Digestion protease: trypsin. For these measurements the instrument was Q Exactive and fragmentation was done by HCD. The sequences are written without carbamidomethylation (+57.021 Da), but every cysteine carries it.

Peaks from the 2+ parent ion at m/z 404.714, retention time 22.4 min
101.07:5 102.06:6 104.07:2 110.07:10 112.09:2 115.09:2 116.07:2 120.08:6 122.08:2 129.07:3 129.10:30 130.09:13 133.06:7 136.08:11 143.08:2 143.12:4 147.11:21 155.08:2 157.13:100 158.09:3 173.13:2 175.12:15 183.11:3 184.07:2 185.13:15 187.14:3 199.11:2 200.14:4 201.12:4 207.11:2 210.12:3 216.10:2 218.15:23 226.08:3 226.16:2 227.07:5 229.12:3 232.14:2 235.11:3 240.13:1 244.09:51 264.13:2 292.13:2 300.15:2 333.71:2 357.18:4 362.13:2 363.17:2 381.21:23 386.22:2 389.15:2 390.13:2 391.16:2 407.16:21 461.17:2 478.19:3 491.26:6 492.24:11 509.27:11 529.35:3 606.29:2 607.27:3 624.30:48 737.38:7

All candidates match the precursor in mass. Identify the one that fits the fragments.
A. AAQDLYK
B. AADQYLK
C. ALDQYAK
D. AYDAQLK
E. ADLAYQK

Candidate C. Matches among the b and y ions: 3 for A, 3 for B, 8 for C, 3 for D and 4 for E.

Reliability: very high
Identified fragments: Imm-Q (101.07), y1-H2O (129.10), y1-NH3 (130.09), Imm-Y (136.08), y1 (147.11), a2 (157.13), b2 (185.13), y2-H2O (200.14), y2-NH3 (201.12), internal-YA-CO (207.11), internal-DQ-CO (216.10), y2 (218.15), internal-LD (229.12), internal-YA (235.11), internal-DQ (244.09), internal-QY-CO (264.13), internal-QY (292.13), b3 (300.15), internal-LDQ (357.18), internal-QYA (363.17), y3 (381.21), internal-DQY (407.16), internal-DQYA (478.19), y4-H2O (491.26), y4-NH3 (492.24), y4 (509.27), y5-H2O (606.29), y5-NH3 (607.27), y5 (624.30), y6 (737.38)